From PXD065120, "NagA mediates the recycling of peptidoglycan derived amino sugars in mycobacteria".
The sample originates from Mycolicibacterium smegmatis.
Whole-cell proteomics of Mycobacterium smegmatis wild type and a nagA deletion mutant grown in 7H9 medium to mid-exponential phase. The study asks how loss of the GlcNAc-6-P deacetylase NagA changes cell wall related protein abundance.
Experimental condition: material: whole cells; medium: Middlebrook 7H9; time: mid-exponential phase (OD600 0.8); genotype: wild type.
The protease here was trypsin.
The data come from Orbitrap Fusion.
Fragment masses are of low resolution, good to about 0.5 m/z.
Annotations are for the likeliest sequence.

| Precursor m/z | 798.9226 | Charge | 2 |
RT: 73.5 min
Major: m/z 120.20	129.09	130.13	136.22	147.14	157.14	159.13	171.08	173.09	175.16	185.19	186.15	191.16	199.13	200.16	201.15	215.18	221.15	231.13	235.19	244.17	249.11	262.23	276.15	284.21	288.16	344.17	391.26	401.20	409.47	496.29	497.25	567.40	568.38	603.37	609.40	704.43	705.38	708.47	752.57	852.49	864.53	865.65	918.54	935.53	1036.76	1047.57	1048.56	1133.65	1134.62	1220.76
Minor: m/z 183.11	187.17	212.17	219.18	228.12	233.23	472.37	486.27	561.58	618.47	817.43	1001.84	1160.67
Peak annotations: 175.16 y1 +R, 262.23 y2 +S, 609.40 y5 +TFV, 708.47 y6 +V, 864.53 y8 +GV, 935.53 y9 +A, 1036.76 y10 +T, 1133.65 y11 +P, 567.40 y11(2+), 1220.76 y12 +S, 219.18 b2 +AF, 276.15 b3 +G, 157.14 y1-18, 191.16 a2, 120.20 imm. F, 865.65 y8 isotope, 1134.62 y11 isotope
Candidate: AFGTSPTAGVVTFVSR, 99%
Error: -0.1 ppm
Explained intensity: 29%
Backbone bonds with an ion: 11 of 15
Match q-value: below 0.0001
Precursor neutral mass: 1595.831 Da
Stretches of unproven order: A1-F2, G9-V10, T12-V14